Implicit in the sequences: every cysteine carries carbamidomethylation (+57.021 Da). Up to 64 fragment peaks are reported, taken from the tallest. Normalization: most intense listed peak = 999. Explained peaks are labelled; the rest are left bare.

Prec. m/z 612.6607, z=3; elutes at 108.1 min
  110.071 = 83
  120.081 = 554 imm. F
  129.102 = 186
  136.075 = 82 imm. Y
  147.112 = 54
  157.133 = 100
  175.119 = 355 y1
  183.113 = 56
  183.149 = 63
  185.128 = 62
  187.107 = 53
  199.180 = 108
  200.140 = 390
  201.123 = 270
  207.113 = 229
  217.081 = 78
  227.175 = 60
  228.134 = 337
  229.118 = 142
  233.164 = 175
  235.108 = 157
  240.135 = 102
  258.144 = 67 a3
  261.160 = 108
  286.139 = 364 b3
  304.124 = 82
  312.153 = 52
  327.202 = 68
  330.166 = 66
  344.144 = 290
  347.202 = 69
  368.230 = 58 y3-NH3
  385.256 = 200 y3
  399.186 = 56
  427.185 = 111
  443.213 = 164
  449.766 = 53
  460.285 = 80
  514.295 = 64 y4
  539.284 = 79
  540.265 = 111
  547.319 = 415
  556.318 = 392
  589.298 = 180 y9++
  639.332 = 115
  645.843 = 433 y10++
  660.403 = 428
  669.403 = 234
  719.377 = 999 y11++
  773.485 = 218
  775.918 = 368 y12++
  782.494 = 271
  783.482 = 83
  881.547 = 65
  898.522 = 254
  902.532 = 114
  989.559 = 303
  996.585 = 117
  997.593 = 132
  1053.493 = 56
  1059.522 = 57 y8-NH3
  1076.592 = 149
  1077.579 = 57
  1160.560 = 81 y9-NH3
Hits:
1. GDLLFLTNYREEPIR, confident, 99%
Elemental formula: C83H130N22O25
Share of listed intensity explained: 34%
Backbone bonds with an ion: 7 of 14
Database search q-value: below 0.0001
Measured neutral mass: 1834.960 Da

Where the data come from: Sample from Dreissena rostriformis bugensis. The sample: material: digestive gland. Digestion: trypsin. Acquired on Q Exactive HF-X.